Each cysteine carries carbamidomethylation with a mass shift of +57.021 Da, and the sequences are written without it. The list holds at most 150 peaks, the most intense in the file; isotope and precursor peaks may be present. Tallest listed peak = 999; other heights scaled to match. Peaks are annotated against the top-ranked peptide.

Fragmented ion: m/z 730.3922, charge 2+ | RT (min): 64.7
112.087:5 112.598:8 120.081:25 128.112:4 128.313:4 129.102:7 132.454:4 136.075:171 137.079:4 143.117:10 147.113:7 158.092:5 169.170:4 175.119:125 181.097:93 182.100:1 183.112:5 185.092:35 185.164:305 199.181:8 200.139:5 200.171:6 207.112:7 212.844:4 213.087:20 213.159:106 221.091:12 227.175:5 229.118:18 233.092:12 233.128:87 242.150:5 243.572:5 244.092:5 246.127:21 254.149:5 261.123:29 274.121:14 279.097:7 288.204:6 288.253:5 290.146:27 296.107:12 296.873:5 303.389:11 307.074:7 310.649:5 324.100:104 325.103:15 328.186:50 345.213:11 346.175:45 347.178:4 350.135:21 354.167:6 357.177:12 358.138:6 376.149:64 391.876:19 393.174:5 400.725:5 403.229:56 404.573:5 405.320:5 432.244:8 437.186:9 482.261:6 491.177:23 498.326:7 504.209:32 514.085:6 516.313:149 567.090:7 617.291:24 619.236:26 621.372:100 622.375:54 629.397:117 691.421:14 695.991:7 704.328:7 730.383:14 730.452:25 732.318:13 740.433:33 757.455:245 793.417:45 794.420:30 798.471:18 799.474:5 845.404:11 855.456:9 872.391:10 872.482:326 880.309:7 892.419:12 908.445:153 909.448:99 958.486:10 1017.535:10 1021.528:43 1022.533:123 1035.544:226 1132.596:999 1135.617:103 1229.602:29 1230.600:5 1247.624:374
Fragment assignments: 175.119 = y1 +R, 290.146 = y2 +D, 403.229 = y3 +L, 516.313 = y4 +L, 629.397 = y5 +I, 757.455 = y6 +Q, 872.482 = y7 +D, 1035.544 = y8 +Y, 1132.596 = y9 +P, 1247.624 = y10 +D, 213.159 = b2 +VI, 328.186 = b3 +D, 158.092 = y1-NH3, 740.433 = y6-NH3, 855.456 = y7-NH3, 1017.535 = y8-H2O, 185.164 = a2, 185.092 = internal DP-CO, 199.181 = internal IL-CO, 213.087 = internal DP, 227.175 = internal IL, 229.118 = internal ID, 233.128 = internal PY-CO, 242.150 = internal QI, 244.092 = internal DQ, 261.123 = internal PY, 279.097 = internal YD, 357.177 = internal DQI, 376.149 = internal DPY, 491.177 = internal DPYD, 504.209 = internal PYDQ, 617.291 = internal PYDQI, 112.087 = imm R-NH3, 136.075 = imm Y, 137.079 = imm Y isotope
Proposed peptide: VIDPYDQILLDR - high, 99%
PTMs: none
Elemental formula: C66H106N16O21
Monoisotopic mass: 1458.7718 Da
Mass error: -1.4 ppm
Share of listed intensity explained: 70%
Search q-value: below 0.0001
Source protein: Putative transmembrane transport protein (G4V9Y3)
Organism: Schistosoma mansoni
Measured neutral mass: 1458.770 Da

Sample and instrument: Sampled organism(s): Schistosoma mansoni. Recorded for this sample: material: esophageal fragment of adult worm; time: adult, 45 days after mouse infection. Protease for the digest: trypsin. Instrument for these spectra: Q Exactive HF.